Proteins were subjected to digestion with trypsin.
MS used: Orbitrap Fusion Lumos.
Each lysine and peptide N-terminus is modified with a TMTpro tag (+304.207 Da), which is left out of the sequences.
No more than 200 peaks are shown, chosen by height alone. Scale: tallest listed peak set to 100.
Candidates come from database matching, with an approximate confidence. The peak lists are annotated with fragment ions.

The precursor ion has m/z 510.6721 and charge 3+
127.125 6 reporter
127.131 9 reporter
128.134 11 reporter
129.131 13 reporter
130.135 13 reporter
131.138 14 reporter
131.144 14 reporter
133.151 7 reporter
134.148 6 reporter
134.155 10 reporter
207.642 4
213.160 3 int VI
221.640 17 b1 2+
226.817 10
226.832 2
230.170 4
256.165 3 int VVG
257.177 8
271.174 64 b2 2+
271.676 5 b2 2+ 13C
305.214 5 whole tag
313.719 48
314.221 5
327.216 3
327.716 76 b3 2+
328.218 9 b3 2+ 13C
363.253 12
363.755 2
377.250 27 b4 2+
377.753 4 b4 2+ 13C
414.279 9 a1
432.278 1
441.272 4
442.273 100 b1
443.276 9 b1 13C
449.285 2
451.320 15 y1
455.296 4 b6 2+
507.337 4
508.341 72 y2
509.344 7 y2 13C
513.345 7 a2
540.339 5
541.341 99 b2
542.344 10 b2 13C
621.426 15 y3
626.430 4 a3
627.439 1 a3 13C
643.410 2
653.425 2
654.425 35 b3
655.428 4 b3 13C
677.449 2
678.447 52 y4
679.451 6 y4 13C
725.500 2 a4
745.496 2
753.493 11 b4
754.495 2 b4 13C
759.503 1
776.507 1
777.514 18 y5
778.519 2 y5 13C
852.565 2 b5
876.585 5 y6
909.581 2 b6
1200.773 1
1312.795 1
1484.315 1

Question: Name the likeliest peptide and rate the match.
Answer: HVIVVGLGK (prob. 0.99)